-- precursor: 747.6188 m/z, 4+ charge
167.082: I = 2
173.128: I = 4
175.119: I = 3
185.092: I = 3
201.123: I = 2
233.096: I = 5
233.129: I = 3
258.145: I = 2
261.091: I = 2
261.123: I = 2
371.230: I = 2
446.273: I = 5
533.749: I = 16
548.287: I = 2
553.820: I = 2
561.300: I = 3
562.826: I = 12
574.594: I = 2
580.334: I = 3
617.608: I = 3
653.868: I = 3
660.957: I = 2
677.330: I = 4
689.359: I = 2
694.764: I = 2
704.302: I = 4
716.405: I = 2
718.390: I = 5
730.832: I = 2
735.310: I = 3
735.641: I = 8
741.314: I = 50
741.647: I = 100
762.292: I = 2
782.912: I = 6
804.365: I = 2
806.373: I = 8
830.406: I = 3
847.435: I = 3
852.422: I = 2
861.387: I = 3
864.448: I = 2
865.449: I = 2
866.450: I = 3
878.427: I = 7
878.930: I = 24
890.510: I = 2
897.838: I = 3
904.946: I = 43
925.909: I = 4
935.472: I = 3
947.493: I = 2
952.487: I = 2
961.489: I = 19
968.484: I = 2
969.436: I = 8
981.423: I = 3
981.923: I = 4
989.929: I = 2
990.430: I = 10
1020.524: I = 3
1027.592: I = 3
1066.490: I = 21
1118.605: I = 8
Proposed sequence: VPRPERPDLVFEEEDLPYEEEIMR, high, 99%
Mods: none; Chemical formula: C132H203N33O44S; Mass error: +2.6 ppm; Explained intensity: 31%; Backbone bonds with an ion: 12 of 23; Measured neutral mass: 2986.446 Da; Order taken from the database: V1-V10, E21-M23
What each peak is:
175.12: y(1)+
548.29: y(4)+
677.33: y(5)+
806.37: y(6)+
969.44: y(7)+
1066.49: y(8)+
533.75: y(8)++
580.33: b(10)++
653.87: b(11)++
718.39: b(12)++
782.91: b(13)++
847.44: b(14)++
904.95: b(15)++
961.49: b(16)++
952.49: b(16)-H2O++
Likely co-fragmented peptide: LLIQVGHEPMPPTLGTNVLGR, charge 3, m/z 748.09; its peaks: y(7)+ 716.41, b(8)+ 890.51, y(10)+ 1027.59, b(10)+ 1118.61

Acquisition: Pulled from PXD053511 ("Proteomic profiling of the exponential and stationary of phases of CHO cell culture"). The sample material stems from Cricetulus griseus. Experimental condition: strain: CHO-K1GS (non-antibody producing); material: cell pellet; medium: CD FortiCHO with 4 mM L-glutamine; treatment: cycloheximide before harvest; dose: 100 µg/ml for 5 min; time: 96 h (exponential phase). The proteins underwent trypsin digestion. Instrument used: Orbitrap Eclipse. Fragmentation used: HCD.